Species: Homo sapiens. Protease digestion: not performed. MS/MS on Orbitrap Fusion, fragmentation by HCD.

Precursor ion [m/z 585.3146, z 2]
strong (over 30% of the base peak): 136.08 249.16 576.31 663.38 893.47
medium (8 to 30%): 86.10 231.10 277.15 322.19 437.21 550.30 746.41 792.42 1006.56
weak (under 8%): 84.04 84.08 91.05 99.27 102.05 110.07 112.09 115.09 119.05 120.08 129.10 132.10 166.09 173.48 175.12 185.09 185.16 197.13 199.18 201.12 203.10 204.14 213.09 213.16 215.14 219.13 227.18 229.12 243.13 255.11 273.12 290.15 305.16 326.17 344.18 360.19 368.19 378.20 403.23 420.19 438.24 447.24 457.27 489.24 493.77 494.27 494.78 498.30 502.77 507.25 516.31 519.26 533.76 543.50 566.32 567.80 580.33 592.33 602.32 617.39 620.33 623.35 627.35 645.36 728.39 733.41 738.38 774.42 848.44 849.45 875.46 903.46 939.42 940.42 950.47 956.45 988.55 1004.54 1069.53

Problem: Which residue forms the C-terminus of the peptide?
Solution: The residue is phenylalanine (F).

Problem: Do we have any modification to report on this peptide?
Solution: None to report.

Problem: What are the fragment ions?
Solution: 166.09 y1, 322.19 y2, 437.21 y3, 550.30 y4, 663.38 y5, 792.42 y6, 893.47 y7, 447.24 y7^2, 1006.56 y8, 277.15 b2, 378.20 b3, 507.25 b4, 620.33 b5, 733.41 b6, 848.44 b7, 1004.54 b8, 502.77 b8^2, 305.16 y2-17, 420.19 y3-17, 774.42 y6-18, 875.46 y7-18, 438.24 y7-18^2, 988.55 y8-18, 494.78 y8-18^2, 360.19 b3-18, 489.24 b4-18, 602.32 b5-18, 493.77 b8-18^2, 249.16 a2, 592.33 a5, 576.31 precursor-18^2, 197.13 internal LT-18, 199.18 internal LI-28, 201.12 internal ID-28, 203.10 internal TE-28, 213.09 internal TE-18, 215.14 internal LT, 227.18 internal LI, 229.12 internal ID, 231.10 internal TE, 243.13 internal EL, 326.17 internal LTE-18, 344.18 internal LTE, 457.27 internal LTEL, 498.30 internal LIDR, 84.04 imm. E-18, 86.10 imm. L/I, 102.05 imm. E, 112.09 imm. R-17, 120.08 imm. F, 136.08 imm. Y, 494.27 b8-18^2 isotope

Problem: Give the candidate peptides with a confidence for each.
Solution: {"YLTELIDRF": "99%"}

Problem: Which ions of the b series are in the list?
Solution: b2, b3, b4, b5, b6, b7 and b8.

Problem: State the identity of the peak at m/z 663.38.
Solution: At m/z 663.38: y5, corresponding to the last 5 residues (LIDRF), charge 1+.